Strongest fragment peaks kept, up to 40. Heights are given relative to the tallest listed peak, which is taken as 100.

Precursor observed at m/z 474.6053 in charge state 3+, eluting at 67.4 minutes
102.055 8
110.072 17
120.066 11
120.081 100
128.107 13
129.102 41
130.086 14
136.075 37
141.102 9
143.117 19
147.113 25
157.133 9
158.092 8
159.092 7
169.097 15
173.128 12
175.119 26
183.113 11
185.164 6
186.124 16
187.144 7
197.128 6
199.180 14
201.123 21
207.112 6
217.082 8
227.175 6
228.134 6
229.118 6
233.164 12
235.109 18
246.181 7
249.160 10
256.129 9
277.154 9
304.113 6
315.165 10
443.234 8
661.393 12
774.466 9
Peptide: (+57.02)-IDFSKLTSLNVK
Assignment confidence: very low, 20%
Alternatives: IDFSK(+57.02)LTSLNVK, very low, 15%
Measured neutral mass: 1420.794 Da
Peak labels for the leading candidate: 147.113 y(1), 246.181 y(2), 661.393 y(6), 774.466 y(7), 129.102 y(1)-H2O, 130.086 y(1)-NH3, 143.117 a(1), 315.165 SLN internal, 120.081 F immonium

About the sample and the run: The sample analysed here came from Homo sapiens. Digest: trypsin. Spectra were acquired by HCD fragmentation; the instrument was Q Exactive.